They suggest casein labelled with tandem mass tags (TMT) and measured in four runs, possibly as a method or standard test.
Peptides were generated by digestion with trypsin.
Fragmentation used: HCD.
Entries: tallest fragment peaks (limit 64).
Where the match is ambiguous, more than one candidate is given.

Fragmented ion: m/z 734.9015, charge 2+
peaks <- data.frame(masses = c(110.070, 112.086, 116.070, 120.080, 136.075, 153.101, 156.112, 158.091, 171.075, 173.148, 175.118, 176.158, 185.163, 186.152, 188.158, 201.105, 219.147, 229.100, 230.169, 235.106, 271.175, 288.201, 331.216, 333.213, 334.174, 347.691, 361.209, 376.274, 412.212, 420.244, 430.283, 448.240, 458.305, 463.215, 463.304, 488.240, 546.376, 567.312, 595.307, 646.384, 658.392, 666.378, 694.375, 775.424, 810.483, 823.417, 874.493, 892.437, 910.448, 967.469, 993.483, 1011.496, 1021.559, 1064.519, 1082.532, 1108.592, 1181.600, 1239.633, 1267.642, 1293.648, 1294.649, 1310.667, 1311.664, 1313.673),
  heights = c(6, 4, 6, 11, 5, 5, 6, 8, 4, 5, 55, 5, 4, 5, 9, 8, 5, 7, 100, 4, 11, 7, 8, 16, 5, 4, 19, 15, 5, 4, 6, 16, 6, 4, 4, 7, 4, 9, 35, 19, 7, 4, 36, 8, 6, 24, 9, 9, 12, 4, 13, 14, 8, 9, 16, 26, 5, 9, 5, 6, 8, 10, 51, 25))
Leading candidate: (tmt)-MSFVESTAVLR, 0.99
Monoisotopic mass: 1467.7958 Da
Error: -5.0 ppm
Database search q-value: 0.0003
Precursor neutral mass: 1467.788 Da
Order not fixed by the main ion series: none
Marked peaks:
112.09	imm. R-NH3
120.08	imm. F
158.09	y1-NH3
175.12	y1
230.17	intact tag
235.11	internal SF
271.18	y2-NH3
288.20	y2
333.21	a1
334.17	internal SFV
361.21	b1
420.24	a2
448.24	b2
458.31	y4
463.22	internal SFVE
567.31	a3
595.31	b3
646.38	y6
666.38	a4
694.38	b4
775.42	y7
823.42	b5
874.49	y8
892.44	b6-H2O
910.45	b6
993.48	b7-H2O
1011.50	b7
1021.56	y9
1064.52	b8-H2O
1082.53	b8
1108.59	y10
1181.60	b9